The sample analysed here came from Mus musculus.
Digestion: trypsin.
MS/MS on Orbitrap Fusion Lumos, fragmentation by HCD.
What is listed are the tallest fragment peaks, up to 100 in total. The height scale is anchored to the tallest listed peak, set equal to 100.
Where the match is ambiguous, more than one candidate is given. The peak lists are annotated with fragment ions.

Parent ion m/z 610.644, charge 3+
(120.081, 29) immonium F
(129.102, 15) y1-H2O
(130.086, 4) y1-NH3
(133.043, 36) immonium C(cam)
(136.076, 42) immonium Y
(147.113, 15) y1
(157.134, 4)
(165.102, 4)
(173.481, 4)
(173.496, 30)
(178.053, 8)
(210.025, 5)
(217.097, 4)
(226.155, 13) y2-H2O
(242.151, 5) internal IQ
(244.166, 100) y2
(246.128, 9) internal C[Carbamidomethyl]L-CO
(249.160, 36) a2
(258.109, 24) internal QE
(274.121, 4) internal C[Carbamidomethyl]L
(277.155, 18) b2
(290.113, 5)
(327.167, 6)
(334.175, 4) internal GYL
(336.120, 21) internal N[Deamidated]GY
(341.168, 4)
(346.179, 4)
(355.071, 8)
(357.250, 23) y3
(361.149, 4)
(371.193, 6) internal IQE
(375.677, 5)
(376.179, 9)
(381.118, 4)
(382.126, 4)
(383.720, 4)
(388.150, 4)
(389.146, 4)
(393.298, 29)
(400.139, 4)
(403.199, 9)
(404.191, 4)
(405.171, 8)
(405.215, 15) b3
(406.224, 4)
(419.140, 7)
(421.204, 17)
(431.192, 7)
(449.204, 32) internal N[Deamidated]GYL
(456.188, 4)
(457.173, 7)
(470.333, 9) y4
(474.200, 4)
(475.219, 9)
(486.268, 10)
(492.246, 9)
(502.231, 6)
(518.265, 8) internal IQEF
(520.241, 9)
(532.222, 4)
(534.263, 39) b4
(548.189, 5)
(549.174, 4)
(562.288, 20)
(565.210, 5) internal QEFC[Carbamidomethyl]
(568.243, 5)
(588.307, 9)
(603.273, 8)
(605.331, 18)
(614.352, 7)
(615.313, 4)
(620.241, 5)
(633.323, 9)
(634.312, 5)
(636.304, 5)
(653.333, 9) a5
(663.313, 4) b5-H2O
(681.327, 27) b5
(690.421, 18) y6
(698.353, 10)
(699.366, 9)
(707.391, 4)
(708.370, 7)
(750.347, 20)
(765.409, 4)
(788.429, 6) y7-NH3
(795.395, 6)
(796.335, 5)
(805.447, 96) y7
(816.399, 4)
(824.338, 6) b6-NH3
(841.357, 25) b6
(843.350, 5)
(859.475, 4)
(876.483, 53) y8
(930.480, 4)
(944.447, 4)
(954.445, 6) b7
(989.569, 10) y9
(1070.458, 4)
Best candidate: YIQEFC[Carbamidomethyl]LAN[Deamidated]GYLLPK
Chance of being right: 99%
Mods: carbamidomethylation on C6 and deamidation on N9
Theoretical neutral mass: 1828.9070 Da
Share of listed intensity explained: 62%
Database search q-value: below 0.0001
Source protein: Interferon-inducible GTPase 1 (Iigp1, Q9QZ85)
Taxon: Mus musculus
Order not fixed by the main ion series: Y1-I2, G10-Y11